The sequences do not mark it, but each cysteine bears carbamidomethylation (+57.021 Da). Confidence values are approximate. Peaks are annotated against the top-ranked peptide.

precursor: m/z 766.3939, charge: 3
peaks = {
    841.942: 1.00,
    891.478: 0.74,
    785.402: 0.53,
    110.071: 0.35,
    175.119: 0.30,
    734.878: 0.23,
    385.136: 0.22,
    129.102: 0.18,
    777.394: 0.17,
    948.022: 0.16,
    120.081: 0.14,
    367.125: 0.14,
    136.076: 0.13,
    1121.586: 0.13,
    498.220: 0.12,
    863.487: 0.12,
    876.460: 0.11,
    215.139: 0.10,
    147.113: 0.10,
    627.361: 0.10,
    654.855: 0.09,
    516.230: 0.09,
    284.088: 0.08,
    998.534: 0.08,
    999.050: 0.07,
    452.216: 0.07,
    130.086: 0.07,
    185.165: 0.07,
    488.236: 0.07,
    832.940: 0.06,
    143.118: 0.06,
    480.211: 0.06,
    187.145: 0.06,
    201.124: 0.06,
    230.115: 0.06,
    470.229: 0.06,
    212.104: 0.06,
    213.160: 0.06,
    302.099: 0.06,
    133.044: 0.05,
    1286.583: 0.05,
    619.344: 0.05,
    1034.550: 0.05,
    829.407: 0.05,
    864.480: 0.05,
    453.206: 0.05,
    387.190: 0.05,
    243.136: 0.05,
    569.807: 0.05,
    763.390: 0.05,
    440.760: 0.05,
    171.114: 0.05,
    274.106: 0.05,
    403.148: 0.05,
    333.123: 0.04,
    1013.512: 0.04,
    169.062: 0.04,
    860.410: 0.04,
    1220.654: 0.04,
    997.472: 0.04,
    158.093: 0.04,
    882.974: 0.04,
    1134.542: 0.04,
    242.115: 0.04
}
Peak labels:
ion	m/z
y1	175.119
y5	627.361
y7++	440.760
y10++	569.807
y11++	619.344
y12++	654.855
y13++	734.878
y14++	785.402
y15++	841.942
y16++	891.478
y17++	948.022
y18++	998.534
b3	302.099
b4	403.148
b5	516.230
y1-NH3	158.093
y7-NH3	863.487
y9-NH3	1034.550
y10-NH3	1121.586
y11-NH3	1220.654
y15-H2O++	832.940
y16-NH3++	882.974
b2-H2O	169.062
b3-H2O	284.088
b4-H2O	385.136
b5-H2O	498.220
a3	274.106
a5	488.236
int AV-CO	143.118
int AV	171.114
int LV-CO	185.165
int TL-CO	187.145
int NP	212.104
int LV	213.160
int TL	215.139
int TCA	333.123
int GDTL	387.190
Imm-C(cam)	133.044
Possible peptides:
1. EGDTLVLTCAVSGNPRPNQIR | very high, 99%
Mods: only the fixed ones
Chemical formula: C95H161N31O33S
Protein: Cell adhesion molecule 4 (CADM4, A0A5F9DC67)
Protein's organism: Oryctolagus cuniculus
Measured neutral mass: 2296.160 Da

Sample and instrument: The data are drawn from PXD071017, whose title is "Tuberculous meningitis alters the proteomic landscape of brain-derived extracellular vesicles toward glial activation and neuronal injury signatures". Taxonomy: Oryctolagus cuniculus. The sample: material: brain-derived extracellular vesicles. The peptides result from digestion with trypsin. Data acquired on Orbitrap Exploris 240.